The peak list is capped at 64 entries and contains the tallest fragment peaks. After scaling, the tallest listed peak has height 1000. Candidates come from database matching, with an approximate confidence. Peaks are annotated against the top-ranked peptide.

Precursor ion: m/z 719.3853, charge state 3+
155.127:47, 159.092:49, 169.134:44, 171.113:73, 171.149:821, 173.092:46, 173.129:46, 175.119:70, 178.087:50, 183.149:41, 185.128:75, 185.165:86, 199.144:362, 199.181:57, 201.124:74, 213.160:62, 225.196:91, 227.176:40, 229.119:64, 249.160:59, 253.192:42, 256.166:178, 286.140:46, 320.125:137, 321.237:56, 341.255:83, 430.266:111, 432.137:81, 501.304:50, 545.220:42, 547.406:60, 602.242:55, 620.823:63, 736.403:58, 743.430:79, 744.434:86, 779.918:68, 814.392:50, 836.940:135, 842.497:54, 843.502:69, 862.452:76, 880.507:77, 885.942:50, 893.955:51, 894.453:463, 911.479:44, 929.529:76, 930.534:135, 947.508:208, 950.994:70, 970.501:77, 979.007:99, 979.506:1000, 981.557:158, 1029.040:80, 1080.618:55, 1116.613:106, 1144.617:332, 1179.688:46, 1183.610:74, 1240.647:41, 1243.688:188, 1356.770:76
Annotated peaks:
155.127  y1+
321.237  y2+
547.406  y4+
880.507  y7+
981.557  y8+
1144.617  y9+
1243.688  y10+
1356.770  y11+
736.403  y12++
779.918  y13++
836.940  y14++
894.453  y15++
950.994  y16++
979.506  y17++
1029.040  y18++
199.144  b2+
256.166  b3+
1080.618  y9-CH4SO+
1179.688  y10-CH4SO+
862.452  y15-CH4SO++
885.942  y15-NH3++
947.508  y17-CH4SO++
970.501  y17-H2O++
171.149  a2+
171.113  internal-GI
173.092  internal-TA
185.165  internal-IV-CO
199.181  internal-II-CO
201.124  internal-ID-CO
213.160  internal-IV
227.176  internal-II
229.119  internal-ID
286.140  internal-GID
432.137  internal-DNSD
Top hit: VVGIDNSDIVYTAM(+15.99)DIIR(+10.01)K(+8.01)
How sure: 0.99
Modified residues: oxidation on M14, a heavy SILAC label on R18 and a heavy SILAC label on K19
Chemical formula: C81[13C]12H156N18[15N]6O31S
Error: +1.2 ppm
Matched intensity: 72%
Cleavages seen: 15 of 18
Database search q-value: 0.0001
From protein: type I protein arginine methyltransferase (Art3, Q9VFB3)
Organism: Drosophila melanogaster
Residues whose order the peaks leave open: A13-D15

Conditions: Sample source (organism): Drosophila melanogaster. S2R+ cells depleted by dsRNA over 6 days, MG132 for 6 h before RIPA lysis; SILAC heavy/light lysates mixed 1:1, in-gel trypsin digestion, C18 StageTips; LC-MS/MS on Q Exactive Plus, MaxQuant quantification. The sample: strain: S2R+; material: cells; silac mix: Hakai knockdown (heavy) vs lacZ control knockdown (light), forward. Cleaved with trypsin. The instrument was Q Exactive Plus, and the fragmentation method was HCD.